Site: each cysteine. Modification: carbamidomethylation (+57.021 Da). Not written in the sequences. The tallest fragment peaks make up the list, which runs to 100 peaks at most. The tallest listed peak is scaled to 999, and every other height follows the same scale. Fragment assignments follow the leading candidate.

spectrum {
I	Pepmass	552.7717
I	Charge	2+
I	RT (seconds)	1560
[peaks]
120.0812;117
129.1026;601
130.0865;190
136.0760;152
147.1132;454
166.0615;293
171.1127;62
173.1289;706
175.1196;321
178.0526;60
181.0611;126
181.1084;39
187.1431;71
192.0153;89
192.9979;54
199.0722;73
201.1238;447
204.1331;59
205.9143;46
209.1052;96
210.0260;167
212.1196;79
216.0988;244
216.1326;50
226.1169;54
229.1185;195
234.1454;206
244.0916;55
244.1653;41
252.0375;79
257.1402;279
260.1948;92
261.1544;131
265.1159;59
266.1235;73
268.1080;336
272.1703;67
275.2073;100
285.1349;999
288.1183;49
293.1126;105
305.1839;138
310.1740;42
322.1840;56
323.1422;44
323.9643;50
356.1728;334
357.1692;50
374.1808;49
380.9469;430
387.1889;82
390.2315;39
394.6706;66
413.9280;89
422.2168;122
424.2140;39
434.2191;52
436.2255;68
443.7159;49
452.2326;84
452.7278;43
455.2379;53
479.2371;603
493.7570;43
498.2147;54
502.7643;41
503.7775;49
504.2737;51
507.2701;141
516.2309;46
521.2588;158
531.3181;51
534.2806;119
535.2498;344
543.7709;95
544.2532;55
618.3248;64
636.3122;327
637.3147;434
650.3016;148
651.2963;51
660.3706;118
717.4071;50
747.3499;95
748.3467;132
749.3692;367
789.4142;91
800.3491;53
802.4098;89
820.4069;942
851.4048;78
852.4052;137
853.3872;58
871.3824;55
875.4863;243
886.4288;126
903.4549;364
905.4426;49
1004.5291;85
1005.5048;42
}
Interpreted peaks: imm(F) 120.0812, y1-H2O 129.1026, y1-NH3 130.0865, y1 147.1132, y2-H2O 216.1326, y2 234.1454, a2 257.1402, b2 285.1349, SEA internal 288.1183, y3 305.1839, b3 356.1728, AVES internal 387.1889, b4 455.2379, y9^2 479.2371, y5 521.2588, prec-H2O^2 543.7709, prec-NH3^2 544.2532, y6 650.3016, y7 749.3692, y8 820.4069, b8-H2O 853.3872
Best hit: FHAVESEASK
Chance of being right: 0.99
Mods: none
Molecular formula: C48H73N13O17
Theoretical neutral mass: 1103.5247 Da
Precursor error: +3.7 ppm
Cleavages seen: 8 of 9
Protein match: Mitochondrial import inner membrane translocase subunit TIM44 (A0A8R2ATN2)
Position in protein: 93-102
Organism: Bombyx mori

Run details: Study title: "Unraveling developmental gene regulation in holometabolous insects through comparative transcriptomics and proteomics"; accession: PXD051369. Species of origin: Bombyx mori. Protease used: trypsin. Instrument: Orbitrap Exploris 480 (fragmentation by HCD).